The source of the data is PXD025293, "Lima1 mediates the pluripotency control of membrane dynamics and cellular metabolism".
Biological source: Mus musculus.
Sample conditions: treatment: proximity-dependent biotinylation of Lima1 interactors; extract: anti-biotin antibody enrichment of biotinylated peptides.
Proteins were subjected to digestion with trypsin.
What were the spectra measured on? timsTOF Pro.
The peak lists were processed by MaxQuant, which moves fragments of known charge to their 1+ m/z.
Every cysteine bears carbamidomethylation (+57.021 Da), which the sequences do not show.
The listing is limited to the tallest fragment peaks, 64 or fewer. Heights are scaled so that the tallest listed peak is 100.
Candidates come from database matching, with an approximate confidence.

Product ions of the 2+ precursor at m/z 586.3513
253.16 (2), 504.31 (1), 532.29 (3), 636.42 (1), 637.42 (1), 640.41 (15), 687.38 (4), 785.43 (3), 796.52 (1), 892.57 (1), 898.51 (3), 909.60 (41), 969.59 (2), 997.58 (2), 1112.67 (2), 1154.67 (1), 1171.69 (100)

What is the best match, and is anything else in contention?
FDLRPGVIVR
Conf.: almost certain, 99%

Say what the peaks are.
| m/z | ion |
|---|---|
| 504.31 | y9-NH3++ |
| 532.29 | b4+ |
| 640.41 | y6+ |
| 785.43 | b7+ |
| 796.52 | y7+ |
| 892.57 | y8-NH3+ |
| 898.51 | b8+ |
| 909.60 | y8+ |
| 969.59 | a9+ |
| 997.58 | b9+ |
| 1171.69 | precursor+ |